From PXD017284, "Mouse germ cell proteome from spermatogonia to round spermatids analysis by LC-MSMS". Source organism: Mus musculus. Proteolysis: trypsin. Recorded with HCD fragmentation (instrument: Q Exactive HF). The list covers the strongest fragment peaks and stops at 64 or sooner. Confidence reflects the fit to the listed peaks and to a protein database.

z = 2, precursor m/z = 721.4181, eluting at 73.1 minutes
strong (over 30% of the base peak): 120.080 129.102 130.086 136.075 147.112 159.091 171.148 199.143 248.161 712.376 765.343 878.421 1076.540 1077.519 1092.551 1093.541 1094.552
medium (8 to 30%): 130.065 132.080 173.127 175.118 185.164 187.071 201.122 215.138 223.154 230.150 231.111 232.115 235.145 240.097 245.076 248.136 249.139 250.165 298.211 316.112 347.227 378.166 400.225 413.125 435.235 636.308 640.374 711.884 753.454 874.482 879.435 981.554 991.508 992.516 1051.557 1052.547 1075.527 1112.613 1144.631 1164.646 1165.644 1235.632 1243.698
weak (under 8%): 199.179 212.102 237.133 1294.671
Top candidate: VVVYDLLSGHIVK 99%
PTMs: none | Molecular formula: C68H112N16O18 | Theoretical neutral mass: 1440.8341 Da | Share of listed intensity explained: 34% | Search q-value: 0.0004 | Source protein: DDB1- and CUL4-associated factor 11 (Dcaf11, Q91VU6) | Residues: 465-477 | Protein's organism: Mus musculus
Peak identities: y1-H2O (129.102), y1-NH3 (130.086), imm. Y (136.075), y1 (147.112), a2 (171.148), b2 (199.143), b3 (298.211), internal-VYD (378.166), y6 (640.374), y7 (753.454), y10 (1144.631), y11 (1243.698)